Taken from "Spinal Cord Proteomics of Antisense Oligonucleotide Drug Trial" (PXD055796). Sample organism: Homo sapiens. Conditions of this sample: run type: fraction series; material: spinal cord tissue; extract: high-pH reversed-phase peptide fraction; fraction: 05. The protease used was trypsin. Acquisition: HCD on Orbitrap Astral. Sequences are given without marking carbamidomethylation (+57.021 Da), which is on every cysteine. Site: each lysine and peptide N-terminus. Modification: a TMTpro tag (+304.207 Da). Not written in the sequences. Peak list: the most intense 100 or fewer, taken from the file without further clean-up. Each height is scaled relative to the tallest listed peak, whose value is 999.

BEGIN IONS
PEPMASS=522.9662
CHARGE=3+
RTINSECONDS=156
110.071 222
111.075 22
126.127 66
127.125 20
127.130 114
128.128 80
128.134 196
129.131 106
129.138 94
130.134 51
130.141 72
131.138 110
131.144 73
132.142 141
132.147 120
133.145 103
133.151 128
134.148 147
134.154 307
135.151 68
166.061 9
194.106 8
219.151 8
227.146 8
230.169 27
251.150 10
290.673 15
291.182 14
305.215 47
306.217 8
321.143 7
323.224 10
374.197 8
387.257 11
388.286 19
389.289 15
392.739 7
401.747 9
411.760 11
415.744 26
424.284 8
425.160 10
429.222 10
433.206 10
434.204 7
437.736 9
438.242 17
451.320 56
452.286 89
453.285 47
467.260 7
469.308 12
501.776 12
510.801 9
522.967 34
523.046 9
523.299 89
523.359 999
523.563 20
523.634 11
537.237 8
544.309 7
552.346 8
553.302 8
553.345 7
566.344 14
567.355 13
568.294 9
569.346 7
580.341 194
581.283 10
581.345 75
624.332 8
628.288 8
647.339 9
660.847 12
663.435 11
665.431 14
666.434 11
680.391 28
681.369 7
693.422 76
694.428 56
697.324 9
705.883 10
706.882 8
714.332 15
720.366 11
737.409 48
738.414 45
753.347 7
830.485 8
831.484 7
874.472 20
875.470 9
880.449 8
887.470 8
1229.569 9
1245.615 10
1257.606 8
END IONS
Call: FQIHGNDK
Reliability: 99%
Molecular formula: C58[13C]14H113N15[15N]4O19
Theoretical neutral mass: 1565.8811 Da
Precursor mass error: -2.8 ppm
Matched intensity: 66%
Source protein: Advillin (AVIL, O75366)
Residues: 515-522
Peptide ends: one end was not made by the enzyme
Ions assigned:
m/z 110.071: immonium H
m/z 111.075: immonium H M+1
m/z 126.127: reporter
m/z 127.125: reporter
m/z 127.130: reporter
m/z 128.128: reporter
m/z 128.134: reporter
m/z 129.131: reporter
m/z 129.138: reporter
m/z 130.134: reporter
m/z 130.141: reporter
m/z 131.138: reporter
m/z 131.144: reporter
m/z 132.142: reporter
m/z 132.147: reporter
m/z 133.145: reporter
m/z 133.151: reporter
m/z 134.148: reporter
m/z 134.154: reporter
m/z 135.151: reporter
m/z 251.150: int IH
m/z 305.215: whole tag
m/z 306.217: whole tag M+1
m/z 415.744: b_4 2+
m/z 424.284: a_1
m/z 429.222: y_5-NH3 2+
m/z 437.736: y_5 2+
m/z 451.320: y_1
m/z 452.286: b_1
m/z 453.285: b_1 M+1
m/z 522.967: precursor 3+
m/z 552.346: a_2
m/z 566.344: y_2
m/z 580.341: b_2
m/z 581.345: b_2 M+1
m/z 665.431: a_3
m/z 666.434: a_3 M+1
m/z 680.391: y_3
m/z 693.422: b_3
m/z 694.428: b_3 M+1
m/z 737.409: y_4
m/z 738.414: y_4 M+1
m/z 830.485: b_4
m/z 831.484: b_4 M+1
m/z 874.472: y_5
m/z 875.470: y_5 M+1